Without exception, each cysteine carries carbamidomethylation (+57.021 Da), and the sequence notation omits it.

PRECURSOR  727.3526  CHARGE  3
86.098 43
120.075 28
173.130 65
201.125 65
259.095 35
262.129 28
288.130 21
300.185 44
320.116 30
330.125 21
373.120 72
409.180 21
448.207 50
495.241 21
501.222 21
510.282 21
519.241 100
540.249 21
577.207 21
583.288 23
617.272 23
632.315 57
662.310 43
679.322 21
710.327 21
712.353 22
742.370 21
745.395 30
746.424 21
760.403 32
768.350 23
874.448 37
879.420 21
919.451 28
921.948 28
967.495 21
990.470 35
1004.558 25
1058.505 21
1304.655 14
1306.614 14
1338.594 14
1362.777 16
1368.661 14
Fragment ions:
519.241  y5
373.120  int PCD
173.130  a2
201.125  b2
632.315  y6
448.207  y4
86.098  imm(L/I)
874.448  y8
990.470  y18 2+
745.395  y7
577.207  int PCDFG
501.222  y5-H2O
1058.505  b10-H2O
1304.655  y12
1306.614  b12
Likeliest peptide: TVVPCDFGLSTEEILAADDK (good)
Modified residues: only the fixed ones; Molecular formula: C94H150N22O35S; Precursor error: +0.2 ppm; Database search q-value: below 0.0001; Organism: Homo sapiens; Stretches of unproven order: T1-V2, V3-G8, L9-E12, A17-K20

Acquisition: The sample is from Homo sapiens. Deep one-shot shotgun proteome profiling of a human induced pluripotent stem cell line using a two-meter monolithic silica C18 capillary column without prefractionation. Measurements were done in triplicate to build a customized protein database; there are no experimental groups. Tryptic digest of 4 µg cell lysate injected directly onto a 2 m, 100 µm i.d. monolithic silica C18 capillary column; 8 h gradient at 500 nL/min; TripleTOF 5600; triplicate measurements. Recorded for this sample: strain: induced pluripotent stem cell line 606A1, passage 46; material: cell lysate. The protein sample was treated with trypsin for digestion. Instrument of acquisition: TripleTOF 5600.